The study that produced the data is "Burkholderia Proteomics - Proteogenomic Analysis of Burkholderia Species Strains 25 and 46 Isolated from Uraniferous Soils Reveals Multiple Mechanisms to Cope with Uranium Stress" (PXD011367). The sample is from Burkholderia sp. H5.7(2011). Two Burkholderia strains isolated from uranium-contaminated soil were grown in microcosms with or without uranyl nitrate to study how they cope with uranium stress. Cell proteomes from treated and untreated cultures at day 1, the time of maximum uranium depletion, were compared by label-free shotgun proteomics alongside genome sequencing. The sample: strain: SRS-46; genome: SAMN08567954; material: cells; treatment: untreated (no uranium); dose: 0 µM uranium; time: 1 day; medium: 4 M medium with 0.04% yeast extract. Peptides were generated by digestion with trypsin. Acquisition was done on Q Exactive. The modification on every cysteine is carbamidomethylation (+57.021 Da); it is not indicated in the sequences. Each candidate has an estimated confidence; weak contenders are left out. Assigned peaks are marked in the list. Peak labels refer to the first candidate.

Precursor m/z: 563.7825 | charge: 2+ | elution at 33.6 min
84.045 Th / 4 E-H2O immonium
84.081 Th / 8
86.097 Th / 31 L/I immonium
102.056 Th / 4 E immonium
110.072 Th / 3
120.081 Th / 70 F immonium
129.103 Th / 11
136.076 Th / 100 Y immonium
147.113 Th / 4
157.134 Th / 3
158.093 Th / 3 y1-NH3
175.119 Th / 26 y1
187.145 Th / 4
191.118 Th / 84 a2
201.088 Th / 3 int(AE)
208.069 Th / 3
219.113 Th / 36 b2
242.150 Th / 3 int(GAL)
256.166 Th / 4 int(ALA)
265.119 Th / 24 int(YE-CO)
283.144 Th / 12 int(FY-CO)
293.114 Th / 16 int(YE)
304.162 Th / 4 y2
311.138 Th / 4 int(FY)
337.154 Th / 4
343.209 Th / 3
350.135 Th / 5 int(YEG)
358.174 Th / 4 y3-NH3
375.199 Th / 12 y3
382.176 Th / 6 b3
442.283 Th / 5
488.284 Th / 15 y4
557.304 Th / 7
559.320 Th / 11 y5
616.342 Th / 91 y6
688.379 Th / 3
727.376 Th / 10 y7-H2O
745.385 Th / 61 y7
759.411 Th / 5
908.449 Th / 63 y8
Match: AFYEGALAER
Estimated probability: 0.99
Modifications: none; Chemical formula: C51H75N13O16; Precursor error: +4.4 ppm; Share of listed intensity explained: 92%; Observed mass: 1125.550 Da